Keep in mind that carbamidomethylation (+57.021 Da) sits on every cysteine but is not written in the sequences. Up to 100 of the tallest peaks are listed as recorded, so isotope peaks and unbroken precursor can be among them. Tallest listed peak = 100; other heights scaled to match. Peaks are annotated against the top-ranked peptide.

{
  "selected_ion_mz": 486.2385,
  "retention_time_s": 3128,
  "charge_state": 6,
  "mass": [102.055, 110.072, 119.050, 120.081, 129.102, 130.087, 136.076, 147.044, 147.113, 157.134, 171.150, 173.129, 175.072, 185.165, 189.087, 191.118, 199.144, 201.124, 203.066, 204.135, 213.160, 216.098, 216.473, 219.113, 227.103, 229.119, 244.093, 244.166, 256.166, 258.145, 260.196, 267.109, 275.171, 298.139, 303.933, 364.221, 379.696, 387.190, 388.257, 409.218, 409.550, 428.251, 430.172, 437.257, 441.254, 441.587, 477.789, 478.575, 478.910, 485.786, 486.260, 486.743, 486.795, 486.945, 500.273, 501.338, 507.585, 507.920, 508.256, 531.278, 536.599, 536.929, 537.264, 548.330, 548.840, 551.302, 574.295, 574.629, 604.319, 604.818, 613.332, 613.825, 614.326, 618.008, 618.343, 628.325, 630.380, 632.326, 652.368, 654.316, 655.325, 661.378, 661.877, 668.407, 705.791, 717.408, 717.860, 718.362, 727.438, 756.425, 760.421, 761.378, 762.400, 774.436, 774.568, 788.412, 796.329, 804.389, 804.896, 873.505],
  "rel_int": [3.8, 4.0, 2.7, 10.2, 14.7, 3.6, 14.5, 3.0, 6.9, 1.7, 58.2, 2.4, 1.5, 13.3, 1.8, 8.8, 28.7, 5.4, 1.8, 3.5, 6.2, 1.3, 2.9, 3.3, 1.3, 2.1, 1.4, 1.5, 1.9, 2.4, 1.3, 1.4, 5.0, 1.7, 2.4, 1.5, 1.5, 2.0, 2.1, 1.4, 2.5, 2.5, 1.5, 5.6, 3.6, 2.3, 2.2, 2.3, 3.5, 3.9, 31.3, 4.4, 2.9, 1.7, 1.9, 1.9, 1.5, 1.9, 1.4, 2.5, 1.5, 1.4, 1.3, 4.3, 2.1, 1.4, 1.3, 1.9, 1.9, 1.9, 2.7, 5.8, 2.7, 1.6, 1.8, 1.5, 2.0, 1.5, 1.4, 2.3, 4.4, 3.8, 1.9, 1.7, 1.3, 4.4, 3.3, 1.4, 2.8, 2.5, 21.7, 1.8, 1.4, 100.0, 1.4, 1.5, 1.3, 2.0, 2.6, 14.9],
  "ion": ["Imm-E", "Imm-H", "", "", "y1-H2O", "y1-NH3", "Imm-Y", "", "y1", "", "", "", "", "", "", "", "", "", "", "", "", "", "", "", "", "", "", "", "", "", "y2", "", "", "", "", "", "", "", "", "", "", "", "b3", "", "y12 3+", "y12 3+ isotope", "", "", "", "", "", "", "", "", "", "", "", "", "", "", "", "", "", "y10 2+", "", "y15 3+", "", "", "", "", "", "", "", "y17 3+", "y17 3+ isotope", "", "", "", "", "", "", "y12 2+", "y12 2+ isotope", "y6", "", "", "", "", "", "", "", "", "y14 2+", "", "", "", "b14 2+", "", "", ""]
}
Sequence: YEHANDDDTSLKSDPEGEKIHTGLLK (prob. 90%)
Mods: none
Calculated mass: 2911.3836 Da
Error: +1.3 ppm
Backbone bonds with an ion: 9 of 25
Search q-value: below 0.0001
Protein: Pyridoxal-dependent decarboxylase domain-containing protein 1 (Pdxdc1, Q99K01)
Residues: 525-550
Looks chimeric with: VVGSELIQK, 2+, precursor 486.79. Ions: b2 199.144, b3 256.166, y2 275.171, y3 388.257, y4 501.338, y5 630.380, y7 774.436, y8 873.505

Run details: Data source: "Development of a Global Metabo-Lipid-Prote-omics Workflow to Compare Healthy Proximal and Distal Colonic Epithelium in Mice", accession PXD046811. Sample origin: Mus musculus. MTBE/MeOH/NH4Cl extraction; protein pellet lysed in urea, reduced, alkylated, trypsin digested, C18 desalted; nanoLC Q Exactive HF-X, DDA, positive mode. Experimental condition: genotype: wild type; health: healthy. Proteolysis was carried out with trypsin. Acquisition: HCD on Q Exactive HF-X.